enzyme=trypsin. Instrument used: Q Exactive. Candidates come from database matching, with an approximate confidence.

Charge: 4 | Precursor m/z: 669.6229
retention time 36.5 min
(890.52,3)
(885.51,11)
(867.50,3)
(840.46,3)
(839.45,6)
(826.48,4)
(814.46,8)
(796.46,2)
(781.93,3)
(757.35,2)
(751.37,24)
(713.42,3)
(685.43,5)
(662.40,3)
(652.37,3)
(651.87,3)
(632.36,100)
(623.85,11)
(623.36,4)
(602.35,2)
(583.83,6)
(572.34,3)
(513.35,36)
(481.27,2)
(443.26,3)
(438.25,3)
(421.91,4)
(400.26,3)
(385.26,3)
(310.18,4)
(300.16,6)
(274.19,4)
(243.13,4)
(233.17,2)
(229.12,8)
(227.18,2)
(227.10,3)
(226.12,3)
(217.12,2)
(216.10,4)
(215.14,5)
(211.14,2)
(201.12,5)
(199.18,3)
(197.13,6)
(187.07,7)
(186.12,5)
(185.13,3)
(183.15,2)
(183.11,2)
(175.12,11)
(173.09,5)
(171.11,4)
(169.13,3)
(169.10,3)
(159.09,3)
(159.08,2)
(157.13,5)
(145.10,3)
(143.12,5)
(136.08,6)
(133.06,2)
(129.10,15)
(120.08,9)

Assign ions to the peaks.
145.10 is a2, 157.13 is AI-CO internal, 159.08 is TG internal, 173.09 is b2, 175.12 is y1, 183.15 is PL-CO internal, 185.13 is AI internal, 186.12 is GK internal, 187.07 is DA internal, 197.13 is TL-H2O internal, 199.18 is LL-CO internal, 201.12 is ID-CO internal, 211.14 is PL internal, 215.14 is TL internal, 227.18 is LL internal, 229.12 is ID internal, 243.13 is LE internal, 300.16 is AID internal, 385.26 is y3, 421.91 is y11³⁺, 438.25 is PPSR internal, 443.26 is b9²⁺, 513.35 is y4, 572.34 is b6, 583.83 is y10²⁺, 623.36 is y11-H2O²⁺, 623.85 is y11-NH3²⁺, 632.36 is y11²⁺, 651.87 is y24⁴⁺, 685.43 is b7, 781.93 is y14²⁺, 796.46 is b8-H2O, 814.46 is b8, 826.48 is y7, 839.45 is y15²⁺, 867.50 is b9-H2O, 885.51 is b9

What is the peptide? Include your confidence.
ATGKTLLEAIDAIDPPSRPTDKPLR - firm